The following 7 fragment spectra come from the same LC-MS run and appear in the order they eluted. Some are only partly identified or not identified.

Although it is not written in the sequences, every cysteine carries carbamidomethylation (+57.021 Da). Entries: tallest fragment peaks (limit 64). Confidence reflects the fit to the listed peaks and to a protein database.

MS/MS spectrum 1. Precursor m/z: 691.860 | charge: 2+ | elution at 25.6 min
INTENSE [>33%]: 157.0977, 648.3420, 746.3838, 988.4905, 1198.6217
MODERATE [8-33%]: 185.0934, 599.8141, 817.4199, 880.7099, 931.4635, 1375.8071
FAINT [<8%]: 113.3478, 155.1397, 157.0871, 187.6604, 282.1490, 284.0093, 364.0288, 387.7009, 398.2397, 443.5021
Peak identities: 746.3838 y7, 817.4199 y8, 931.4635 y9, 988.4905 y10, 1198.6217 y12, 599.8141 y12(2+), 648.3420 y13(2+), 185.0934 b2, 282.1490 b3, 157.0977 a2
Best candidate: SPPLGNAPQASTSR
Confidence: near certain
Alternative assignments: nothing close

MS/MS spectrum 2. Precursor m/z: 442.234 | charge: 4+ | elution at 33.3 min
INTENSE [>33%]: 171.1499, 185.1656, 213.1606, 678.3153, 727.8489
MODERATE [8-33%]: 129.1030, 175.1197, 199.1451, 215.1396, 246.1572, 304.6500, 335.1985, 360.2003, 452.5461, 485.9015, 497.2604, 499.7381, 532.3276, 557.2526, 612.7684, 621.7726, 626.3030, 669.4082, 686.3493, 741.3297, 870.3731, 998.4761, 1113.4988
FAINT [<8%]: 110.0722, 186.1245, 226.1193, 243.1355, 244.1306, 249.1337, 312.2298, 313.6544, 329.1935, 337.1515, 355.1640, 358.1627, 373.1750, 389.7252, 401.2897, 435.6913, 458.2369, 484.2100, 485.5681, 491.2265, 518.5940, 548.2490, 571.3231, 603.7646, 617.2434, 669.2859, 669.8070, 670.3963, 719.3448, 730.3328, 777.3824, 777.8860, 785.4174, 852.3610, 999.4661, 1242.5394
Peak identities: 175.1197 y1, 246.1572 y2, 360.2003 y3, 497.2604 y4, 249.1337 y4(2+), 626.3030 y5, 313.6544 y5(2+), 741.3297 y6, 870.3731 y7, 435.6913 y7(2+), 998.4761 y8, 499.7381 y8(2+), 1113.4988 y9, 557.2526 y9(2+), 1242.5394 y10, 621.7726 y10(2+), 678.3153 y11(2+), 452.5461 y11(3+), 727.8489 y12(2+), 485.5681 y12(3+), 777.3824 y13(2+), 518.5940 y13(3+), 213.1606 b2, 312.2298 b3, 304.6500 y5-H2O(2+), 852.3610 y7-H2O, 491.2265 y8-NH3(2+), 548.2490 y9-H2O(2+), 612.7684 y10-H2O(2+), 669.8070 y11-NH3(2+), 185.1656 a2, 171.1499 int. VV-CO, 199.1451 int. VV, 215.1396 int. LE-CO, 243.1355 int. LE, 244.1306 int. DK, 355.1640 int. EDK-H2O, 358.1627 int. LED, 373.1750 int. EDK, 110.0722 Imm-H, 485.9015 y12(3+) M+1, 777.8860 y13(2+) M+1
Best candidate: VLVVLEDKEDEHNAR
Confidence: near certain
Alternative assignments: nothing close

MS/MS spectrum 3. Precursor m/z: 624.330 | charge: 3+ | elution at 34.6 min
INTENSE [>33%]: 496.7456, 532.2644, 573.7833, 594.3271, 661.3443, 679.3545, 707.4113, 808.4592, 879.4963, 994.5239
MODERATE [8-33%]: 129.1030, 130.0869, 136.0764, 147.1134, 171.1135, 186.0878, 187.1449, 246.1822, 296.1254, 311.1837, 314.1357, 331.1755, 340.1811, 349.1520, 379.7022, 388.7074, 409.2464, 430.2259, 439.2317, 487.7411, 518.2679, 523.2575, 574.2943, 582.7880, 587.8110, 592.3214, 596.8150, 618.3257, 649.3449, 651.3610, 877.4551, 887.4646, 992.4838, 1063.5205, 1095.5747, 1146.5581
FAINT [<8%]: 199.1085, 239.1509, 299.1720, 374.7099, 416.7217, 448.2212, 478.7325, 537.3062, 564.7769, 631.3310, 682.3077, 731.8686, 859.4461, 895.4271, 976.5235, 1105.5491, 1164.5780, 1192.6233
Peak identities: 147.1134 y1, 246.1822 y2, 409.2464 y3, 537.3062 y4, 594.3271 y5, 707.4113 y6, 808.4592 y7, 879.4963 y8, 994.5239 y9, 1095.5747 y10, 1192.6233 y11, 596.8150 y11(2+), 887.4646 y17(2+), 311.1837 b3, 592.3214 b6, 679.3545 b7, 340.1811 b7(2+), 388.7074 b8(2+), 877.4551 b9, 439.2317 b9(2+), 992.4838 b10, 496.7456 b10(2+), 1063.5205 b11, 532.2644 b11(2+), 1164.5780 b12, 582.7880 b12(2+), 731.8686 b15(2+), 129.1030 y1-H2O, 130.0869 y1-NH3, 587.8110 y11-H2O(2+), 631.3310 y12-H2O(2+), 661.3443 b7-H2O, 331.1755 b7-H2O(2+), 379.7022 b8-H2O(2+), 859.4461 b9-H2O, 430.2259 b9-H2O(2+), 487.7411 b10-H2O(2+), 523.2575 b11-H2O(2+), 1146.5581 b12-H2O, 573.7833 b12-H2O(2+), 651.3610 a7, 618.3257 precursor-H2O(3+), 171.1135 int. IG, 186.0878 int. GQ, 199.1085 int. PT, 296.1254 int. PTD-H2O, 299.1720 int. IGQ, 314.1357 int. PTD, 349.1520 int. GQY, 448.2212 int. GQYV, 136.0764 Imm-Y
Best candidate: PGRPPSSPTDATIGQYVK
Confidence: near certain
Alternative assignments: nothing close

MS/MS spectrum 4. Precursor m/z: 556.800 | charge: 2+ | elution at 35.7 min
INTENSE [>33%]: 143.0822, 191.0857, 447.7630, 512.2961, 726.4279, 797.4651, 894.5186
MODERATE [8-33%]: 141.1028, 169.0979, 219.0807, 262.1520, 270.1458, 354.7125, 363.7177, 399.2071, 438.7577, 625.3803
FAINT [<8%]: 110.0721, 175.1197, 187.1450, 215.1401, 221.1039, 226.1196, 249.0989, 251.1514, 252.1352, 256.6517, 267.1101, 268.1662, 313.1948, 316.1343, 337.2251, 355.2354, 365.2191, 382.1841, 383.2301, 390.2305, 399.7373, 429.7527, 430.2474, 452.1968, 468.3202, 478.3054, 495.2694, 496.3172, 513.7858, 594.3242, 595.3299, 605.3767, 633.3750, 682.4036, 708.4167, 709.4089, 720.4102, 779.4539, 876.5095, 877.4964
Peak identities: 175.1197 y1, 262.1520 y2, 399.2071 y3, 512.2961 y4, 625.3803 y5, 313.1948 y5(2+), 726.4279 y6, 363.7177 y6(2+), 797.4651 y7, 894.5186 y8, 447.7630 y8(2+), 219.0807 b2, 316.1343 b3, 382.1841 y3-NH3, 495.2694 y4-NH3, 708.4167 y6-H2O, 354.7125 y6-H2O(2+), 779.4539 y7-H2O, 390.2305 y7-H2O(2+), 876.5095 y8-H2O, 877.4964 y8-NH3, 438.7577 y8-H2O(2+), 191.0857 a2, 141.1028 int. PA-CO, 169.0979 int. PA, 187.1450 int. TL-CO, 215.1401 int. TL, 251.1514 int. LH, 252.1352 int. PAT-H2O, 270.1458 int. PAT, 383.2301 int. PATL, 496.3172 int. PATLL, 633.3750 int. PATLLH, 110.0721 Imm-H
Best candidate: SMPATLLHSR
Confidence: near certain
Alternative assignments: nothing close

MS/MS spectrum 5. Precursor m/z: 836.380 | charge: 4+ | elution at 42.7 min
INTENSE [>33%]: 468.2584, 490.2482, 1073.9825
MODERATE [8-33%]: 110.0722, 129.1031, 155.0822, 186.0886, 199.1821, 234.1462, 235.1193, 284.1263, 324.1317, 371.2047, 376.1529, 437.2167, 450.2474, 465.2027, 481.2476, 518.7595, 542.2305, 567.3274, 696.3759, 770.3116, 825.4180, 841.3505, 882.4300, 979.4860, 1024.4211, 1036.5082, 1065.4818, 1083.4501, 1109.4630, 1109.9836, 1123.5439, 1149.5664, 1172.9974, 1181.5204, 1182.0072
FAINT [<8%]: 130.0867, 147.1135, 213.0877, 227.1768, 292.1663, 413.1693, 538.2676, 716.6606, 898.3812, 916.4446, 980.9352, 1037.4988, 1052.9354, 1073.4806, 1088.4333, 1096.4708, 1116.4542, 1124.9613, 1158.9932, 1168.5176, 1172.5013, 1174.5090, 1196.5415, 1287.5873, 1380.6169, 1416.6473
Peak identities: 147.1135 y1, 234.1462 y2, 371.2047 y3, 468.2584 y4, 567.3274 y5, 696.3759 y6, 825.4180 y7, 882.4300 y8, 979.4860 y9, 490.2482 y9(2+), 1036.5082 y10, 518.7595 y10(2+), 1123.5439 y11, 1109.9836 b21(2+), 1182.0072 b23(2+), 129.1031 y1-H2O, 130.0867 y1-NH3, 450.2474 y4-H2O, 481.2476 y9-H2O(2+), 980.9352 y19-NH3(2+), 1172.9974 b23-H2O(2+), 155.0822 int. GP, 186.0886 int. GQ, 235.1193 int. PH, 284.1263 int. PEG, 413.1693 int. PGEE, 110.0722 Imm-H
Best candidate: AHLTCEAGQGIPEGTCHAAQESGPGEEVPHSK via the M+1 peak
Confidence: toss-up
Alternative assignments: AHLTCEAGQ[+0.9840]GIPEGTCHAAQESGPGEEVPHSK [long shot]; AHLTCEAGQGIPEGTCHAAQ[+0.9840]ESGPGEEVPHSK [long shot]

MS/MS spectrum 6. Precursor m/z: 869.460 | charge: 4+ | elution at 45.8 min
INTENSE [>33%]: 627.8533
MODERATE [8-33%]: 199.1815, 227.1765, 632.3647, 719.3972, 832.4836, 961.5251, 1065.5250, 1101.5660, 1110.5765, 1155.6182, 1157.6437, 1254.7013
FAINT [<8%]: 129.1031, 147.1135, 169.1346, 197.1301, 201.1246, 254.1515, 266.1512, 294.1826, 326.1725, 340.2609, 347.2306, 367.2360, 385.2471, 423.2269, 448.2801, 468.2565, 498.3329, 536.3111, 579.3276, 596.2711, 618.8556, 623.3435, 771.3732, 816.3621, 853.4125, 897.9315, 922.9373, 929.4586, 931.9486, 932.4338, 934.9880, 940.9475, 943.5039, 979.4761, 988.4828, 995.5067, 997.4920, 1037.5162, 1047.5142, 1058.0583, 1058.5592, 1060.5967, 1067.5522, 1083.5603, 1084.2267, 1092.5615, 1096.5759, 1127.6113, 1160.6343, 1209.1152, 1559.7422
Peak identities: 147.1135 y1, 347.2306 y3, 448.2801 y4, 632.3647 y6, 719.3972 y7, 832.4836 y8, 961.5251 y9, 1060.5967 y10, 1157.6437 y11, 579.3276 y11(2+), 1254.7013 y12, 627.8533 y12(2+), 227.1765 b2, 340.2609 b3, 498.3329 b5, 1155.6182 b11, 1110.5765 b22(2+), 129.1031 y1-H2O, 1058.0583 b21-H2O(2+), 1101.5660 b22-H2O(2+), 199.1815 a2, 169.1346 int. PV-CO, 197.1301 int. PV, 201.1246 int. LS, 266.1512 int. PPA, 294.1826 int. PPV, 326.1725 int. PVE, 385.2471 int. LLSA, 423.2269 int. PPVE, 536.3111 int. PPVEI, 623.3435 int. PPVEIS, 1058.5592 b21-H2O(2+) M+1
Best candidate: LLLSAYSAQAHPPKEPPASSSSPPVEISPSTSLK via the M+1 peak
Confidence: likely
Alternative assignments: LLLSAYSAQ[+0.9840]AHPPKEPPASSSSPPVEISPSTSLK [long shot]
The 1 Da shift has two readings: isotope or deamidation.

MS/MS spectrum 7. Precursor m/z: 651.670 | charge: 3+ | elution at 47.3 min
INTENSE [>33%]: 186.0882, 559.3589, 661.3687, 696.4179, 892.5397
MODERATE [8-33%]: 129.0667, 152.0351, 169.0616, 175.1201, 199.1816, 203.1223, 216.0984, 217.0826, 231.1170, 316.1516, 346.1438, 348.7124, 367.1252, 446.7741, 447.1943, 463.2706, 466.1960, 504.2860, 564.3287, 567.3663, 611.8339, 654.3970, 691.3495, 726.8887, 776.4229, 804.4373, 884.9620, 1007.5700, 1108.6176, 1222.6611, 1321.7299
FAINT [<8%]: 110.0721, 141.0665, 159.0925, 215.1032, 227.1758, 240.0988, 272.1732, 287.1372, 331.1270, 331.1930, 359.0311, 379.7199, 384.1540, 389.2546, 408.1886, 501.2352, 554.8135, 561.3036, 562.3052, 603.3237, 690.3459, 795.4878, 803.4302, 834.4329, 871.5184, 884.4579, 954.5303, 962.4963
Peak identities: 175.1201 y1, 389.2546 y3, 559.3589 y5, 696.4179 y6, 348.7124 y6(2+), 795.4878 y7, 892.5397 y8, 446.7741 y8(2+), 1007.5700 y9, 504.2860 y9(2+), 1108.6176 y10, 554.8135 y10(2+), 1222.6611 y11, 611.8339 y11(2+), 1321.7299 y12, 661.3687 y12(2+), 726.8887 y13(2+), 776.4229 y14(2+), 884.4579 y16(2+), 186.0882 b2, 287.1372 b3, 501.2352 b5, 603.3237 y11-NH3(2+), 169.0616 b2-NH3, 384.1540 b4-H2O, 199.1816 int. LL-CO, 203.1223 int. VM-CO, 215.1032 int. DV, 216.0984 int. NT, 217.0826 int. TD, 227.1758 int. LL, 231.1170 int. VM, 316.1516 int. TDV, 331.1270 int. NTD, 346.1438 int. DVM, 447.1943 int. TDVM, 110.0721 Imm-H, 884.9620 y16(2+) M+1
Best candidate: GQTDVMVNTDPVHGLLTR
Confidence: near certain
Alternative assignments: nothing close

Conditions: organism=Homo sapiens. Dissociation method: HCD.